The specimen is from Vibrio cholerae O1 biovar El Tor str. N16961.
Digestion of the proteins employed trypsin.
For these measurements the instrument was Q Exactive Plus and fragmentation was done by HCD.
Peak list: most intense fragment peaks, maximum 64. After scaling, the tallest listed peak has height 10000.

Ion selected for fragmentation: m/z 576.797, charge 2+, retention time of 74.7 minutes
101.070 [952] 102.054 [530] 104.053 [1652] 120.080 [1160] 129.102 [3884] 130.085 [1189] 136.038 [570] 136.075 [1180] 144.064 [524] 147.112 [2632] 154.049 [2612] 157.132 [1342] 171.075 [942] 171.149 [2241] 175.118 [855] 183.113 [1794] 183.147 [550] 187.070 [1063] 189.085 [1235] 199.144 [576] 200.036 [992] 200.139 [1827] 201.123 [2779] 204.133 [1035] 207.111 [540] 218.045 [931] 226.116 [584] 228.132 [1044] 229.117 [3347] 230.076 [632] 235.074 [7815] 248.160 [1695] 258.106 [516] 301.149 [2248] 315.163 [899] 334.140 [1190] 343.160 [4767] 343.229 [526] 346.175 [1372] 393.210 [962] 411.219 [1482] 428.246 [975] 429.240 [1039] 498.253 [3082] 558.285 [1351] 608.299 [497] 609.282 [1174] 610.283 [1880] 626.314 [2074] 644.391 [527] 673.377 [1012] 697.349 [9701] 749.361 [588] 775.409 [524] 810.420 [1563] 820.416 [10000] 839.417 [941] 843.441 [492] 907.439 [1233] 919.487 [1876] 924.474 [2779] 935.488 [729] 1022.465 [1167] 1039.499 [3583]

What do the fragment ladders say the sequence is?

The neutral mass of the precursor (m/z 576.797, 2+) is 1151.579 Da.

From the C-terminus, the y series, with water plus one proton (19.018) as its origin:
y1 147.112: +128.094 = K
y2 248.160: +101.048 = T
y3 411.219: +163.059 = Y
y4 498.253: +87.034 = S
y5 626.314: +128.061 = Q
y6 697.349: +71.035 = A
y8 924.474: +227.125 = a gap that fits A + R, or L/I + N, or Q + V (order open)
y9 1039.499: +115.025 = D
From the last y ion up to MH+: 113.09 = L/I

b ladder (N-terminus first), start = proton (1.007):
b2 229.117: +228.110 = a gap that fits D + L/I, or E + V, or M + P (order open)
b3 343.160: +114.043 = N

Given the precursor mass, the b ion at 343.160 and the y ion at 697.349 break bonds that are 113.08 apart: L/I

Record: peptide IDNIAQSYTK, matched; mass 1151.582 Da, calculated. Caveat: nothing in these steps tells L from I.

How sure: 99%
Annotated peaks: [(101.070, "imm. Q"), (129.102, "y1-H2O"), (130.085, "y1-NH3"), (136.075, "imm. Y"), (147.112, "y1"), (200.139, "internal-NI-CO"), (201.123, "a2"), (228.132, "internal-NI"), (229.117, "b2"), (230.076, "internal-DN"), (248.160, "y2"), (315.163, "a3"), (343.160, "b3"), (393.210, "y3-H2O"), (411.219, "y3"), (498.253, "y4"), (608.299, "y5-H2O"), (609.282, "y5-NH3"), (626.314, "y5"), (697.349, "y6"), (924.474, "y8"), (1022.465, "y9-NH3"), (1039.499, "y9")]